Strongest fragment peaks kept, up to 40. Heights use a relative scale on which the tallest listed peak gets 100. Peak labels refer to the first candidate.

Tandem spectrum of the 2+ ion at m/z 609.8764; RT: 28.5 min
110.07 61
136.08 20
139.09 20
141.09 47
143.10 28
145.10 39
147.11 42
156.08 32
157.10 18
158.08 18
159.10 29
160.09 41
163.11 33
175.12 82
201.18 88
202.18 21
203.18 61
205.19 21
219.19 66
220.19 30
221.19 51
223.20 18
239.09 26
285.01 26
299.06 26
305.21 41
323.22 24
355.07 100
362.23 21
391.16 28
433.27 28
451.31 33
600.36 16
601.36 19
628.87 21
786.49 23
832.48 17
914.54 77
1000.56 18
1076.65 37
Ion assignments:
175.12  y(1)
786.49  y(7)
433.27  b(1)
832.48  b(5)
914.54  b(6)-NH3
601.36  precursor-NH3++
Peptide call: (+304.21)-QQSAIVLR
ID confidence: 0.90
Next best: none in contention
Formula: C46[13C]7H95N16[15N]O15
Calculated monoisotopic mass: 1217.7399 Da
Error: -1.3 ppm
Backbone bonds with an ion: 3 of 7
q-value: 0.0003
Protein's organism: Penaeus vannamei

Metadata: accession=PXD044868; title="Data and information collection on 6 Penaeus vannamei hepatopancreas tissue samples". The sample comes from Penaeus vannamei. Sample details: material: hepatopancreas; treatment: white spot syndrome virus infection; time: 12 h post infection. Protease: trypsin. Tandem mass spectra were obtained on Q Exactive HF.